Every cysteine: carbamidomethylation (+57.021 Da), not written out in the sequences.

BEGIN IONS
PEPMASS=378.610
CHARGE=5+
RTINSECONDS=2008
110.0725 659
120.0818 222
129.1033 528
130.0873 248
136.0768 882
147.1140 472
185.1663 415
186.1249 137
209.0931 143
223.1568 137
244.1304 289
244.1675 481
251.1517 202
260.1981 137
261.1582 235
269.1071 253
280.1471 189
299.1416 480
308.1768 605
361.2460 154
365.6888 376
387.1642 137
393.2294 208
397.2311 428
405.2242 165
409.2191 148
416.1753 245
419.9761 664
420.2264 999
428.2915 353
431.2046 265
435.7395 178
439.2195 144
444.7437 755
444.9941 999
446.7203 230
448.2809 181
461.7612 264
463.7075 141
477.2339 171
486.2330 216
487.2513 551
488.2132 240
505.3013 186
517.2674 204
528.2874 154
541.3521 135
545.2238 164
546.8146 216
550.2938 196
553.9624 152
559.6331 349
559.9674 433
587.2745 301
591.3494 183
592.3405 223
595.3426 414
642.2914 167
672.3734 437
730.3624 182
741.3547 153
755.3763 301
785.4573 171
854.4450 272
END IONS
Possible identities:
  LVDRDTPGLHIGKPENK - 0.90
Mods: none
Theoretical neutral mass: 1888.0167 Da
Share of listed intensity explained: 40%
Bonds covered: 11 of 16
Protein's organism: Homo sapiens
Precursor neutral mass: 1888.014 Da
Residues whose order the peaks leave open: L1-V2, D3-T6, P14-E15
What each peak is: immonium H = 110.0725, y5++ = 308.1768, y4 = 487.2513, y1-H2O = 129.1033, y1 = 147.1140, y6 = 672.3734, y15+++ 13C = 559.9674, y11+++ = 397.2311, a2 = 185.1663, y11++ = 595.3426, y15+++ = 559.6331, y4++ = 244.1304, b8 = 854.4450, y8++ = 461.7612, y1-NH3 = 130.0873, internal-DRDT = 488.2132, y2 = 261.1582, y10++ = 546.8146, internal-VDRD = 486.2330, y7++ = 393.2294, y7 = 785.4573, internal-PGLH = 405.2242, internal-DRD = 387.1642

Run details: The sample was sourced from Homo sapiens. The technique used to fragment the peptides was HCD.